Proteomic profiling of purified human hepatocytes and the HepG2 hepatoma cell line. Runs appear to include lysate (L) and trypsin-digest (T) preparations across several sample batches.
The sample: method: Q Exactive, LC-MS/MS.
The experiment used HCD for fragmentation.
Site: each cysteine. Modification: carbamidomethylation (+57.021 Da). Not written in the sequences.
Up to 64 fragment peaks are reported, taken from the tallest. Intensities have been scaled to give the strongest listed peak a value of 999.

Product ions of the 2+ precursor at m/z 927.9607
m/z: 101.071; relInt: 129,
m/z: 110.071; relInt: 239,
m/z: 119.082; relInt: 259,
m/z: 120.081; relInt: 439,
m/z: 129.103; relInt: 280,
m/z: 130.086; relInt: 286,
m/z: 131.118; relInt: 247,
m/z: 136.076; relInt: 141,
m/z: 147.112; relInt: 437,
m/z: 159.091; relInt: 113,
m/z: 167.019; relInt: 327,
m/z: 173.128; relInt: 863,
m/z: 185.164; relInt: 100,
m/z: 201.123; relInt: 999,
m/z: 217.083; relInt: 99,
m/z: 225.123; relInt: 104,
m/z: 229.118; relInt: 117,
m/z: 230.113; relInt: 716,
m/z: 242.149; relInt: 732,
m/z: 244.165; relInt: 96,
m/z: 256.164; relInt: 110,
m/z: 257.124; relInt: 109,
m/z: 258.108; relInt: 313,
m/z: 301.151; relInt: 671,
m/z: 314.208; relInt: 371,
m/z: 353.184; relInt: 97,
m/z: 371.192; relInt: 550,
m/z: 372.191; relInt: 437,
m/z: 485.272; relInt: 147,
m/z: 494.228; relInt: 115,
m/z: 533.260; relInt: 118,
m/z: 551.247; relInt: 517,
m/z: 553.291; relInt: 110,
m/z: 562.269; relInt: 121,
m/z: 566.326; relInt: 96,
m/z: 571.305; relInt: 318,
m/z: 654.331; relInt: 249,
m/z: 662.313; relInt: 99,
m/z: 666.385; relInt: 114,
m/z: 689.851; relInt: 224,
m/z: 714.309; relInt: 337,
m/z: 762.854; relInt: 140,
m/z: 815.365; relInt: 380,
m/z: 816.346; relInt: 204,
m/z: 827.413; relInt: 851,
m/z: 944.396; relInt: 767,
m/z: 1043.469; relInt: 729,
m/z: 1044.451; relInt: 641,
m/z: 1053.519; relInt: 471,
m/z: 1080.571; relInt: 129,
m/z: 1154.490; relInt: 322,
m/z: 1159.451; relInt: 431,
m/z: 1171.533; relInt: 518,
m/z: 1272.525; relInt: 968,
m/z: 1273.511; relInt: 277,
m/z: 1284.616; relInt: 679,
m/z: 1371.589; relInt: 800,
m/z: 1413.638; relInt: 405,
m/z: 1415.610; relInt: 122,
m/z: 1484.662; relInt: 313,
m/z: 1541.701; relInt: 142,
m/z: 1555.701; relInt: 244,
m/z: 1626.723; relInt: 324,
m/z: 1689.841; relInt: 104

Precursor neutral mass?
1853.907 Da, from (m/z − 1.00728) × 2.

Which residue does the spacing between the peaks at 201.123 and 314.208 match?
Peak-to-peak difference 113.085; matches leucine or isoleucine (L/I), residue mass 113.084.

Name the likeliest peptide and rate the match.
SILQELQVETYGSMEK, probability 99%

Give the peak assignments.
101.07 is imm(Q) | 129.10 is y(1)-18 | 130.09 is y(1)-17 | 136.08 is imm(Y) | 147.11 is y(1) | 173.13 is a(2) | 201.12 is b(2) | 314.21 is b(3) | 353.18 is LQE-18 internal | 371.19 is LQE internal | 494.23 is y(4) | 551.25 is y(5) | 553.29 is b(5)-18 | 571.31 is b(5) | 666.39 is b(6)-18 | 714.31 is y(6) | 762.85 is y(13)-17^2 | 815.37 is y(7) | 944.40 is y(8) | 1043.47 is y(9) | 1154.49 is y(10)-17 | 1171.53 is y(10) | 1284.62 is y(11) | 1413.64 is y(12) | 1541.70 is y(13)

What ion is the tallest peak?
It is b(2) at m/z 201.123: the first 2 residues (SI), charge 1+.

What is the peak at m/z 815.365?
The ion at m/z 815.365 is y(7), corresponding to the last 7 residues (TYGSMEK), charge 1+.

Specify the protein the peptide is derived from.
26S proteasome non-ATPase regulatory subunit 12 (PSMD12, O00232), residues 164 to 179.